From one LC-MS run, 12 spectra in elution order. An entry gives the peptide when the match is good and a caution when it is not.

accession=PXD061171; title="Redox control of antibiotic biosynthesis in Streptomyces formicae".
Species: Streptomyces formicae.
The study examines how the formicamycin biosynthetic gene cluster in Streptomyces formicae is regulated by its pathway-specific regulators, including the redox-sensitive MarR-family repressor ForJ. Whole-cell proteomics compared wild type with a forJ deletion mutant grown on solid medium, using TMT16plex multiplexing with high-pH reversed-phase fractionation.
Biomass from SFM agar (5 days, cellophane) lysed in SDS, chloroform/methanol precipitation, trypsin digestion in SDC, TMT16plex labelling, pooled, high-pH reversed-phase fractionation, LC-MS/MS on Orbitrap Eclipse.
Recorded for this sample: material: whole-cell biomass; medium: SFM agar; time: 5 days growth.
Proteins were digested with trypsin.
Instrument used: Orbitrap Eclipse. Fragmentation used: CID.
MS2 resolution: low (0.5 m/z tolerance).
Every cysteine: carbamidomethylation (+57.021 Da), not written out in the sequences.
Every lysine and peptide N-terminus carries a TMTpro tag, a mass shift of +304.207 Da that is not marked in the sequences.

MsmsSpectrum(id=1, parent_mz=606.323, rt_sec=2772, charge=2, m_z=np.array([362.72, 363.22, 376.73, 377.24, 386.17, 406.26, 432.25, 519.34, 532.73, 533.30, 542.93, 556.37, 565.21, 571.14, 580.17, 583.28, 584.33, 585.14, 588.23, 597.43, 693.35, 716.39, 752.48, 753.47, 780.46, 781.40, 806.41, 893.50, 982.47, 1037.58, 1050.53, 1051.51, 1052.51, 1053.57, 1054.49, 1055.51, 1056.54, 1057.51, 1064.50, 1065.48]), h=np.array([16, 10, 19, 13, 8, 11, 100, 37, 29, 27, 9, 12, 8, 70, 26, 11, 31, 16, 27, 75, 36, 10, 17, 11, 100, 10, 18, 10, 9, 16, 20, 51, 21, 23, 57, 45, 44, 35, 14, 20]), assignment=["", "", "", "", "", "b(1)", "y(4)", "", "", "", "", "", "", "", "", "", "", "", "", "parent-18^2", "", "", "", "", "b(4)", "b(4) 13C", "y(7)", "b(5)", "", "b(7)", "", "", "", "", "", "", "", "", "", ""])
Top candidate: TVCDLGSR
Match confidence: tentative

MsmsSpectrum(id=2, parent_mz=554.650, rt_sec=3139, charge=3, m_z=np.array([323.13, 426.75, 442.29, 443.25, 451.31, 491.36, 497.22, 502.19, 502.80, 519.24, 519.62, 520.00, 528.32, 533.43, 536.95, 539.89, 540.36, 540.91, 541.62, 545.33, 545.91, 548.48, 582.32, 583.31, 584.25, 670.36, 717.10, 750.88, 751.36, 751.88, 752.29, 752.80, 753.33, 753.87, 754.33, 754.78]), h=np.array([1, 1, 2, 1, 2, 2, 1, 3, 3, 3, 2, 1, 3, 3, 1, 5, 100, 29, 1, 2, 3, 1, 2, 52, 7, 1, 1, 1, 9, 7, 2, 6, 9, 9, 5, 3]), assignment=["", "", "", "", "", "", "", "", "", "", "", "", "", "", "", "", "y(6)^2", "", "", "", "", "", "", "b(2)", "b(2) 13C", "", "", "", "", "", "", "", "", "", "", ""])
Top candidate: YDLREETK
Match confidence: speculative

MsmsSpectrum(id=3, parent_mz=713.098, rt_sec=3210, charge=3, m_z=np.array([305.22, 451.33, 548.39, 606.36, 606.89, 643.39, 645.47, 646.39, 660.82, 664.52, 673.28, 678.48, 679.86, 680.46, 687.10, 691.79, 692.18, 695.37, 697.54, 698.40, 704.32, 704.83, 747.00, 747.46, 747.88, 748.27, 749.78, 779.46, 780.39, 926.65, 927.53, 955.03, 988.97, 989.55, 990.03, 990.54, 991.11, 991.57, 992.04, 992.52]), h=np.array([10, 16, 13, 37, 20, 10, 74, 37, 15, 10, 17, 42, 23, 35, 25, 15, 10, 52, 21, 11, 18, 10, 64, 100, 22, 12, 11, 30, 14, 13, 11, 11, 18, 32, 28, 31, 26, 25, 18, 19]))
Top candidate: unassigned

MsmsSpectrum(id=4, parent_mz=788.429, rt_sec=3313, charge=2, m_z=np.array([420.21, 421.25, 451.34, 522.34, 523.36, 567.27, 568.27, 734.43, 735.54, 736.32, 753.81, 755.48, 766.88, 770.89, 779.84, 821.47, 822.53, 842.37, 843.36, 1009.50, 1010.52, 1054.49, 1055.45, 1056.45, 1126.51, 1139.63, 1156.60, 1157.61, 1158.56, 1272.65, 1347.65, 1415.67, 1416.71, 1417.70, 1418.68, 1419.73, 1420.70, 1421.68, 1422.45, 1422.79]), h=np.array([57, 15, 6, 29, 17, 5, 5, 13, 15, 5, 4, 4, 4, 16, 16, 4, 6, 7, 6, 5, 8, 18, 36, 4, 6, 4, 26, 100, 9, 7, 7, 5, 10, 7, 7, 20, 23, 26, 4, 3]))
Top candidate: unassigned

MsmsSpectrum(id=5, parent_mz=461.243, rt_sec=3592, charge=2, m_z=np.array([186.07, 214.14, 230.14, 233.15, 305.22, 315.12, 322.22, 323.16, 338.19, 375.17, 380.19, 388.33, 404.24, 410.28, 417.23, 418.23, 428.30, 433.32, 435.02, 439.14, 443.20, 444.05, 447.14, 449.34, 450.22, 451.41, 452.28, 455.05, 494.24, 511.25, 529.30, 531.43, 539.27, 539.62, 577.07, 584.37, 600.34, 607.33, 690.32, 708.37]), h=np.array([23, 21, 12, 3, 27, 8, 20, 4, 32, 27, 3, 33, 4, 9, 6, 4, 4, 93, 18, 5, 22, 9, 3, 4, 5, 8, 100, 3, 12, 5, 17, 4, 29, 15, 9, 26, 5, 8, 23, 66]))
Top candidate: no reliable match

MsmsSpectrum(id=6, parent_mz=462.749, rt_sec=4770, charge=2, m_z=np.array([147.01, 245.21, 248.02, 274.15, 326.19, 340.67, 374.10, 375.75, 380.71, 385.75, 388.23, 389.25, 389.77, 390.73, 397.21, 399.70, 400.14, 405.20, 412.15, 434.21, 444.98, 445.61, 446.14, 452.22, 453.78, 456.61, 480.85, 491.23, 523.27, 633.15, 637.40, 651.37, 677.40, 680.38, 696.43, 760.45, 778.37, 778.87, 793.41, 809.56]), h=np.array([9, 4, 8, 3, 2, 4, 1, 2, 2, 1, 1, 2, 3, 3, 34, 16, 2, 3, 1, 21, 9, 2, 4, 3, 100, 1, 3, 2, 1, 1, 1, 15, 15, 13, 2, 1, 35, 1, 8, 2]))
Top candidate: unassigned

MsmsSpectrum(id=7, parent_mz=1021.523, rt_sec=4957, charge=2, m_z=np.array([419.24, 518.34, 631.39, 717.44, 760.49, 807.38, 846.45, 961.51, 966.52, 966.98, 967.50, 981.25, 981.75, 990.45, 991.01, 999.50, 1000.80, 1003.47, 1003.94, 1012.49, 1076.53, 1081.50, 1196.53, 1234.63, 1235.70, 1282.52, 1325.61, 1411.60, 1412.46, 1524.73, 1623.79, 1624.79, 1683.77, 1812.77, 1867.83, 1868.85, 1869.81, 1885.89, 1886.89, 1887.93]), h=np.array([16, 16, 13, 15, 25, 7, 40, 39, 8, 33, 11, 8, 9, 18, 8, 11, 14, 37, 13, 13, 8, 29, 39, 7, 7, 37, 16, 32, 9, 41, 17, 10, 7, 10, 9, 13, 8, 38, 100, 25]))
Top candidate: no reliable match

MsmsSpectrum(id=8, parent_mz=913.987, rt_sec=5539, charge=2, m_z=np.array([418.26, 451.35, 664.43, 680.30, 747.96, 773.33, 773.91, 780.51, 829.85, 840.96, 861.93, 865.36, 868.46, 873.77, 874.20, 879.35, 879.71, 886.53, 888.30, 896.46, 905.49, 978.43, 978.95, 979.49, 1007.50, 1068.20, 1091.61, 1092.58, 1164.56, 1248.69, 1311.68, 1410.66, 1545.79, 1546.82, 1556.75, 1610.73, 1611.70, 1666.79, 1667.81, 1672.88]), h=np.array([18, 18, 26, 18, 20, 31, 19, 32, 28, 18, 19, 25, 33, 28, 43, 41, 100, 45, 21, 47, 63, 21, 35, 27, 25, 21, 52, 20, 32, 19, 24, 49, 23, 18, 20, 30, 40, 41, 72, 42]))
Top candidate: unidentified

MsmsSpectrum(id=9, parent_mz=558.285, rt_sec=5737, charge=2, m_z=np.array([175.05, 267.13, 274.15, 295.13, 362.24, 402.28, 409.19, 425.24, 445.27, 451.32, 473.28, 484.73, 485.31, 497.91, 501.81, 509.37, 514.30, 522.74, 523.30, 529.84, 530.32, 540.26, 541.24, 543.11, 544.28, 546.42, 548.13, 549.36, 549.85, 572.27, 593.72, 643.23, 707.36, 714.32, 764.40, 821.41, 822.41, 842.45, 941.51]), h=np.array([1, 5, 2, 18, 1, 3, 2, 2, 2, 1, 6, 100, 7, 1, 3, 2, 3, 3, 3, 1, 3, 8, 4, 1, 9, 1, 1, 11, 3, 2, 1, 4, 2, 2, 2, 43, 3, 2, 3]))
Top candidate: none found

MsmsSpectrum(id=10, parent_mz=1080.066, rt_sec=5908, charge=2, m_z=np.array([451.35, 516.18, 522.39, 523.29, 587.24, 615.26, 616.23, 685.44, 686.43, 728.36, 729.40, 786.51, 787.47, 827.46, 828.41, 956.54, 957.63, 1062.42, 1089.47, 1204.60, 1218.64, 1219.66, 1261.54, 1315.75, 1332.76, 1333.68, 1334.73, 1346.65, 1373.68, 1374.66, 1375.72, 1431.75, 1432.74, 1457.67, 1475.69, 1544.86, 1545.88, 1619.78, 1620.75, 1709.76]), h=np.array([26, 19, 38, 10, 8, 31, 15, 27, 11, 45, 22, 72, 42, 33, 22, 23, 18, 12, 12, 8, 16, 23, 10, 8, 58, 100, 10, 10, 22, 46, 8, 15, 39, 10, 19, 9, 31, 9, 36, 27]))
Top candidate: not identified

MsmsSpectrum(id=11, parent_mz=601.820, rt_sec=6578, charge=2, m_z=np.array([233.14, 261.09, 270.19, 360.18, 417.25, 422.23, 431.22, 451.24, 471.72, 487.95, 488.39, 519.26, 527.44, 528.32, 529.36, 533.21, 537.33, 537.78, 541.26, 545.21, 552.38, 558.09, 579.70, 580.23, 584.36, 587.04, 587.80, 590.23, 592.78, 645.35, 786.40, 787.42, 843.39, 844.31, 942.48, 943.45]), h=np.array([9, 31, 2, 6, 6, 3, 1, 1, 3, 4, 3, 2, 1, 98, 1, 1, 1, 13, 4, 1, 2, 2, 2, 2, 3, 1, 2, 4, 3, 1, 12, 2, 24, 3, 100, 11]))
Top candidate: unidentified

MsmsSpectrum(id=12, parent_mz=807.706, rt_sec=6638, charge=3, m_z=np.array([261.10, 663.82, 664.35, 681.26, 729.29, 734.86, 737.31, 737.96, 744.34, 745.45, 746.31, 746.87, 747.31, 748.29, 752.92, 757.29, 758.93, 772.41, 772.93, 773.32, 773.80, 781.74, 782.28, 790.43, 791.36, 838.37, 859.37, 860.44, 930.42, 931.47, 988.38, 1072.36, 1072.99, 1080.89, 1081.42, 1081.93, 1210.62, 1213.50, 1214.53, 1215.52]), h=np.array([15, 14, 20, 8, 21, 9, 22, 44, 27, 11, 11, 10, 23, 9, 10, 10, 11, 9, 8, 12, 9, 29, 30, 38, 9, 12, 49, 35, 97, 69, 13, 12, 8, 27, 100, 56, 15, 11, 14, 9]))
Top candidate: not identified